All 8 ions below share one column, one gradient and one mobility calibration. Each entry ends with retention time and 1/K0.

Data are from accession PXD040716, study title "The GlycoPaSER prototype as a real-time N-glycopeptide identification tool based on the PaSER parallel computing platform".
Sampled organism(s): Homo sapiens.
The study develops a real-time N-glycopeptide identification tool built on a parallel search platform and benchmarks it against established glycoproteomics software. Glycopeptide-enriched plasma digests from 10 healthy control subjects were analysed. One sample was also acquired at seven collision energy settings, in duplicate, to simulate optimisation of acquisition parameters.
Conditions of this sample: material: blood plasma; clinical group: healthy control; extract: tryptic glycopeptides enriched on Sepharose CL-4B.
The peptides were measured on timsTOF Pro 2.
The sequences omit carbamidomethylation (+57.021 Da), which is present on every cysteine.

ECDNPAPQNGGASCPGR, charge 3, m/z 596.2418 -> 1/K0 0.809, RT 4.5 min
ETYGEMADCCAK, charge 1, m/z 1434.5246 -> 1/K0 1.460, RT 8.6 min
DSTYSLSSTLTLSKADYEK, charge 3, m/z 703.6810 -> 1/K0 0.969, RT 14.7 min
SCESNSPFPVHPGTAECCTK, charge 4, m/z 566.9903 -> 1/K0 0.859, RT 11.2 min
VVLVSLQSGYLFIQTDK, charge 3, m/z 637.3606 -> 1/K0 0.990, RT 20.5 min
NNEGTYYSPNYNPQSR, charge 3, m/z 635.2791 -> 1/K0 0.871, RT 9.9 min
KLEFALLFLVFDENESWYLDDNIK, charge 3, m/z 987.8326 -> 1/K0 1.020, RT 27.0 min
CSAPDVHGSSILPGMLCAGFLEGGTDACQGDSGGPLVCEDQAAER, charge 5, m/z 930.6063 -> 1/K0 1.064, RT 19.6 min